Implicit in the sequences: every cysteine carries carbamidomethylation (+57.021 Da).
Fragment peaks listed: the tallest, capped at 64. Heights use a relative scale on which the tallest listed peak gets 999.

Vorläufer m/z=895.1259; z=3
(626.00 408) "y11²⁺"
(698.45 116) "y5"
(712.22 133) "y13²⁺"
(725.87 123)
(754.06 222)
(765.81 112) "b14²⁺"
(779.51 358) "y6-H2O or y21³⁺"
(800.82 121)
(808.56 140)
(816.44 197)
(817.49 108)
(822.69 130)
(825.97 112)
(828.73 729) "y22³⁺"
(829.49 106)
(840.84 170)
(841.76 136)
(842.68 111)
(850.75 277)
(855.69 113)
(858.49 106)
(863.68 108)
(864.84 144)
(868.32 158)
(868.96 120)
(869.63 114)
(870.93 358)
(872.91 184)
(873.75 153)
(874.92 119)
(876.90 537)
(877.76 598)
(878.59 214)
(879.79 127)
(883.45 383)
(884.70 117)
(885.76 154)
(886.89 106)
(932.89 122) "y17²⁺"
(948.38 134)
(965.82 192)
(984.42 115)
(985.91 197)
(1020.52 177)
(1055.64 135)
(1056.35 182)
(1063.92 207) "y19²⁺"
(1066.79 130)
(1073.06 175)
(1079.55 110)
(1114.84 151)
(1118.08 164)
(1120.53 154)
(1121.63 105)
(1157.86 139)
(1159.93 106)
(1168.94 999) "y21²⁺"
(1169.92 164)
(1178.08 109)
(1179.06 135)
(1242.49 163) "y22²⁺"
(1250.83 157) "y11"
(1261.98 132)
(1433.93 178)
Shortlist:
1) AEFPIFDKVDVN(deam)GPSTAPVYQFLK [95%]
Elemental formula: C127H187N27O37
Calculated monoisotopic mass: 2682.3581 Da
Intensity explained: 28%
Bond coverage: 8 of 23
Neutral mass: 2682.356 Da

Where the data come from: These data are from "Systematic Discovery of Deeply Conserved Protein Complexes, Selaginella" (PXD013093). Source species: Selaginella moellendorffii. Sample conditions: run type: fraction series; material: green tissue; extract: native protein extract, size exclusion chromatography; fraction: SEC fraction 30. Peptides were produced with trypsin as the protease. Data were collected on Orbitrap Fusion Lumos. MS2 resolution: low (0.5 m/z tolerance).